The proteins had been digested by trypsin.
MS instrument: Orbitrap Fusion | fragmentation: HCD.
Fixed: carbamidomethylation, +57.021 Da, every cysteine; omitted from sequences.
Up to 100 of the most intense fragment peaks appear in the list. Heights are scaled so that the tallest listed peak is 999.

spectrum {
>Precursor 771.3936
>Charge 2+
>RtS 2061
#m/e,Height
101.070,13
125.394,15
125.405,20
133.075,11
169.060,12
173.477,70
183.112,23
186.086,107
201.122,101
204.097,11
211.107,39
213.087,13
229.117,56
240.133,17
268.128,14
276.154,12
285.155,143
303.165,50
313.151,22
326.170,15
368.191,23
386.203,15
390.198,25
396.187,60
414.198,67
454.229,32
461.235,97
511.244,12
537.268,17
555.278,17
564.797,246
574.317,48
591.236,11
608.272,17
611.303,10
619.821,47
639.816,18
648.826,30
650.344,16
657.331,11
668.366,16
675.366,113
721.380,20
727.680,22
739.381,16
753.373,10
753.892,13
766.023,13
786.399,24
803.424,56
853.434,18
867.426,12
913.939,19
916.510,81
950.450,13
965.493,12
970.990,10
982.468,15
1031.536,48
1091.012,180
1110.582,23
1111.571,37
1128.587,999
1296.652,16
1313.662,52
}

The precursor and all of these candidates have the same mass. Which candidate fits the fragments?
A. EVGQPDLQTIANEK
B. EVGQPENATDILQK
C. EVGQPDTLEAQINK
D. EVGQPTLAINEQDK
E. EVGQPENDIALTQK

Final answer: A, EVGQPDLQTIANEK.

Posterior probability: 99%
Interpreted peaks: y(2) at 276.154; y(3) at 390.198; y(4) at 461.235; y(5) at 574.317; y(6) at 675.366; y(7) at 803.424; y(8) at 916.510; y(9) at 1031.536; y(10) at 1128.587; y(10)++ at 564.797; y(12) at 1313.662; y(12)++ at 657.331; b(2) at 229.117; b(4) at 414.198; b(5) at 511.244; b(8) at 867.426; y(7)-NH3 at 786.399; y(10)-H2O at 1110.582; y(10)-NH3 at 1111.571; y(11)-H2O++ at 619.821; y(12)-NH3 at 1296.652; y(12)-NH3++ at 648.826; b(2)-H2O at 211.107; b(3)-H2O at 268.128; b(4)-H2O at 396.187; b(6)-H2O at 608.272; b(9)-H2O at 950.450; a(2) at 201.122; a(4) at 386.203; GQ internal at 186.086; PD internal at 213.087; VGQ internal at 285.155; PDL internal at 326.170; QPDL internal at 454.229; PDLQT internal at 555.278; imm. Q at 101.070